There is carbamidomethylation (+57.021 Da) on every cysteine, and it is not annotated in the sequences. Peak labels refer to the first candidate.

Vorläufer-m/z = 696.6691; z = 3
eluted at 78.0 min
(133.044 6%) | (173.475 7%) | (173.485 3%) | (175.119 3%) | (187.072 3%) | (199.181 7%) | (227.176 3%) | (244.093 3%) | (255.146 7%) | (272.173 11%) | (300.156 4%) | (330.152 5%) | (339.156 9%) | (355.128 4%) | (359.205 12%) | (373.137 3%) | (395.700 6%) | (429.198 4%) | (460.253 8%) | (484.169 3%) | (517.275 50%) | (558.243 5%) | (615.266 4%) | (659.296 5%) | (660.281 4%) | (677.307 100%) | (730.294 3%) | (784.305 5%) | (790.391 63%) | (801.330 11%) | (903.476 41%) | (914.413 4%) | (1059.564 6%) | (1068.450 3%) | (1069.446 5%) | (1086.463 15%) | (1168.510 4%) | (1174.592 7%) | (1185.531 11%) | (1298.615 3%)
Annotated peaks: 175.119 = y1 | 272.173 = y2 | 359.205 = y3 | 460.253 = y4 | 517.275 = y5 | 677.307 = y6 | 339.156 = y6 2+ | 790.391 = y7 | 395.700 = y7 2+ | 903.476 = y8 | 1059.564 = y10 | 1174.592 = y11 | 187.072 = b2 | 300.156 = b3 | 429.198 = b4 | 558.243 = b5 | 801.330 = b7 | 914.413 = b8 | 1086.463 = b10 | 1185.531 = b11 | 1298.615 = b12 | 255.146 = y2-NH3 | 659.296 = y6-H2O | 660.281 = y6-NH3 | 330.152 = y6-H2O 2+ | 784.305 = b7-NH3 | 1068.450 = b10-H2O | 1168.510 = b11-NH3 | 199.181 = int. LL-CO | 227.176 = int. LL | 244.093 = int. EN | 355.128 = int. EEN-H2O | 373.137 = int. EEN | 133.044 = immonium C(cam)
Best match: ADIEENELDGVLLCGTSPR
Chance of being right: 0.99
Could also be: none in contention
Modified residues: only the fixed ones
Formula: C86H142N24O34S
Theoretical neutral mass: 2086.9841 Da
Mass error: +0.7 ppm
Explained intensity: 95%
Cleavages seen: 16 of 18
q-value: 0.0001
Source protein: Heterodisulfide reductase, iron-sulfur-binding subunit, putative (DVU_0849, Q72DT0)
Residues: 55-73
Taxon: Nitratidesulfovibrio vulgaris
Measured neutral mass: 2086.985 Da

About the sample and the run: Organism(s): Nitratidesulfovibrio vulgaris str. Hildenborough. Experimental condition: strain: Hildenborough DSM 644; material: whole cell pellet; treatment: no sulfamethoxazole; dose: 0 µM; medium: hydrogen, acetate, sulfate; time: day 31, late stationary phase; extract: tryptic digest of crude extract. Cleavage enzyme: trypsin. These are HCD spectra acquired on Orbitrap Fusion.